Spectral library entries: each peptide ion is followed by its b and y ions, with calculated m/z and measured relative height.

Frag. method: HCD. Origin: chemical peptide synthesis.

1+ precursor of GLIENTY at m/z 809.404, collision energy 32
171.113 / 460 = b2+
182.081 / 140 = y1+
283.129 / 570 = y2+
284.197 / 1000 = b3+
397.172 / 280 = y3+
413.239 / 250 = b4+
526.214 / 50 = y4+
527.282 / 70 = b5+
628.330 / 180 = b6+

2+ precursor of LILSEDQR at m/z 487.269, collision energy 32
175.119 / 30 = y1+
227.175 / 300 = b2+
303.178 / 390 = y2+
340.259 / 10 = b3+
374.185 / 10 = y6++
418.204 / 50 = y3+
547.247 / 70 = y4+
634.279 / 420 = y5+
747.363 / 1000 = y6+
860.447 / 70 = y7+

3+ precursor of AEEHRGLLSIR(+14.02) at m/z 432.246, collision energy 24
189.135 / 20 = y1+
201.087 / 150 = b2+
302.219 / 10 = y2+
312.148 / 20 = b5++
330.130 / 10 = b3+
340.659 / 30 = b6++
389.251 / 100 = y3+
397.201 / 110 = b7++
414.774 / 80 = y7++
453.743 / 50 = b8++
467.188 / 10 = b4+
483.304 / 360 = y8++
497.259 / 10 = b9++
502.335 / 100 = y4+
547.825 / 1000 = y9++
612.346 / 320 = y10++
672.440 / 30 = y6+
793.395 / 10 = b7+

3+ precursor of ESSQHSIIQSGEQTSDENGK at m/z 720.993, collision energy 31
147.113 / 37 = y1+
204.134 / 148 = y2+
217.082 / 37 = b2+
318.177 / 222 = y3+
447.220 / 222 = y4+
562.247 / 259 = y5+
569.231 / 148 = b5+
649.279 / 778 = y6+
656.263 / 370 = b6+
750.326 / 1000 = y7+
769.348 / 741 = b7+
878.385 / 370 = y8+
882.432 / 704 = b8+
1007.428 / 185 = y9+
1010.490 / 370 = b9+
1064.449 / 370 = y10+
1097.522 / 111 = b10+
1151.481 / 519 = y11+
1154.544 / 37 = b11+
1283.586 / 148 = b12+